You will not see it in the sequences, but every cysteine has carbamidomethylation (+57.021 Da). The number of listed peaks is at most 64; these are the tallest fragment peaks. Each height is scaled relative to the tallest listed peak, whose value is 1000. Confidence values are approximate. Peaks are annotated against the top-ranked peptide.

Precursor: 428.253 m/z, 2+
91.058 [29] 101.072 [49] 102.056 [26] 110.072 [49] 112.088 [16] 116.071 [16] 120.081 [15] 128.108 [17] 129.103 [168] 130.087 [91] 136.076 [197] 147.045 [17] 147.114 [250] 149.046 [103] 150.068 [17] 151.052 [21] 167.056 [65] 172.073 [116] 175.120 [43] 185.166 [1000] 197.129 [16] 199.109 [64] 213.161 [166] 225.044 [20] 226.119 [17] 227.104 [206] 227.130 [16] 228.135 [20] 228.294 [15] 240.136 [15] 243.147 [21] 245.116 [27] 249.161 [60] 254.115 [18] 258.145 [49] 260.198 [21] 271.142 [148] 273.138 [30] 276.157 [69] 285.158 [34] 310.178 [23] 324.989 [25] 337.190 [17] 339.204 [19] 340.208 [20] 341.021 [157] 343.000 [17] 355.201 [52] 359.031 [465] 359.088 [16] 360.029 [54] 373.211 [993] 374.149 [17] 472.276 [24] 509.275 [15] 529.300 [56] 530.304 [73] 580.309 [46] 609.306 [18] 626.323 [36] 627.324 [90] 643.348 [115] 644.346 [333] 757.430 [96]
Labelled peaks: 147.114 is y1 +K | 276.157 is y2 +E | 373.211 is y3 +P | 472.276 is y4 +V | 529.300 is y5 +G | 643.348 is y6 +N | 213.161 is b2 +VI | 129.103 is y1-H2O | 130.087 is y1-NH3 | 258.145 is y2-H2O | 355.201 is y3-H2O | 626.323 is y6-NH3 | 310.178 is b3-NH3 | 185.166 is a2 | 172.073 is int NG | 197.129 is int VP | 199.109 is int PE-CO | 227.104 is int PE | 228.135 is int IN | 271.142 is int NGV | 285.158 is int ING | 102.056 is Imm-E
ID: VINGVPEK
How sure: high, 99%
Explained intensity: 61%; Bonds covered: 6 of 7; Residues the ladder does not order: V1-I2

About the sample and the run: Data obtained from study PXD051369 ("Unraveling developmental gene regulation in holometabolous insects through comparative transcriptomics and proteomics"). The sample derives from Bombyx mori. Sample conditions: material: whole animal; time: egg, freshly laid (white); stage: egg. The digest was prepared with trypsin. Measured on Orbitrap Exploris 480 (HCD).